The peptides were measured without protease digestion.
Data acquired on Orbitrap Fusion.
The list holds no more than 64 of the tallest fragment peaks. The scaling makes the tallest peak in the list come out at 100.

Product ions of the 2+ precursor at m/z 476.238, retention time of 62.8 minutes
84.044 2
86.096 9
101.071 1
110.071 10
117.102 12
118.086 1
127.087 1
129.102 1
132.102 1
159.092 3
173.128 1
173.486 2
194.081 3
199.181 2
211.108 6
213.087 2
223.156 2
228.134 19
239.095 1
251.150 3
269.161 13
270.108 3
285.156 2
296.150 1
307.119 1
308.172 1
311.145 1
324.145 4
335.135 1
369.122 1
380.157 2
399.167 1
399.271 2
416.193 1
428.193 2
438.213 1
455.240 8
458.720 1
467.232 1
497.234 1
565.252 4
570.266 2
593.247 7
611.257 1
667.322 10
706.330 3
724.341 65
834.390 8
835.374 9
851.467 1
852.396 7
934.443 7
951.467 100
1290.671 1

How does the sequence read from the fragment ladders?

The precursor appears at m/z 476.238 with charge 2+; its neutral mass is 950.461 Da.

y fragments, read from the C-terminus, starting with one water and one proton (19.018):
y1 132.102: +113.084 = L/I
y2 269.161: +137.059 = H
y3 455.240: +186.079 = W
y4 570.266: +115.026 = D
y5 667.322: +97.056 = P
y6 724.341: +57.019 = G
y7 852.396: +128.055 = Q
Subtracting the last y ion from MH+: 99.07 = V

b ions read from the N-terminal end; the starting point is a proton (1.007):
b2 228.134: +227.127 = a gap consistent with A + R, or L/I + N, or Q + V
b3 285.156: +57.022 = G
b5 497.234: +212.078 = a gap consistent with D + P
From the end of the b ladder to the whole peptide (MH+, less water): 436.22 = a gap that this step does not resolve

Match: VQGPDWHL, calculated mass 950.461 Da. Caveat: nothing in these steps tells L from I.

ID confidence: 99%
Assigned peaks:
imm(Q-NH3)	84.044
imm(L/I)	86.096
imm(Q)	101.071
imm(H)	110.071
y1	132.102
imm(W)	159.092
b2-NH3	211.108
internal PD	213.087
b2	228.134
y2-H2O	251.150
y2	269.161
internal GPD	270.108
b3	285.156
internal WH-CO	296.150
internal WH	324.145
internal PDW	399.167
y3	455.240
precursor-H2O 2+	467.232
b5	497.234
y4	570.266
y5	667.322
y6-H2O	706.330
y6	724.341
y7-H2O	834.390
y7-NH3	835.374
y7	852.396
precursor	951.467